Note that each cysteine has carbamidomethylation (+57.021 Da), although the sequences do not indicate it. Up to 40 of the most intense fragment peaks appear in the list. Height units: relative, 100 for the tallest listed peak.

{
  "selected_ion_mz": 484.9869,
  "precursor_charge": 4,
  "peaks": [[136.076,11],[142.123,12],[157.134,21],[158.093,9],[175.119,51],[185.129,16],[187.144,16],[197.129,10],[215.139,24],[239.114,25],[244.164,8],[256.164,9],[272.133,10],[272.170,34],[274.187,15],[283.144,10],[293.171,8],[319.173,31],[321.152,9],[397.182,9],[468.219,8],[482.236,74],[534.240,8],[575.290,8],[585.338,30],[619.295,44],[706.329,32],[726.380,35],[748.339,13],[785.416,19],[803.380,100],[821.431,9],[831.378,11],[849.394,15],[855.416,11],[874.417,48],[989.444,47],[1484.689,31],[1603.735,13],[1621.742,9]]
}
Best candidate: LTTHTGTHVDAPSHYGSR (prob. 99%)
Mods: none; Formula: C82H125N27O28; Calculated monoisotopic mass: 1935.9187 Da; Precursor mass error: -0.1 ppm; Share of listed intensity explained: 65%; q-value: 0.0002; Order not fixed by the main ion series: L1-T2, T5-V9, G16-S17
Matched peaks: 136.076 (imm Y) | 158.093 (y1-NH3) | 175.119 (y1) | 187.144 (a2) | 197.129 (b2-H2O) | 215.139 (b2) | 239.114 (internal-TH) | 319.173 (y3) | 397.182 (internal-THTG) | 482.236 (y4) | 619.295 (y5) | 706.329 (y6) | 803.380 (y7) | 874.417 (y8) | 989.444 (y9) | 1484.689 (y14) | 1603.735 (y15-H2O) | 1621.742 (y15)

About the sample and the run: The analysed material came from Streptomyces rimosus subsp. rimosus. Sample conditions: material: cells. Protease used: trypsin. Instrument for these spectra: Q Exactive HF. Peaks come from MaxQuant's processed lists, in which most multiply charged fragments are given as 1+.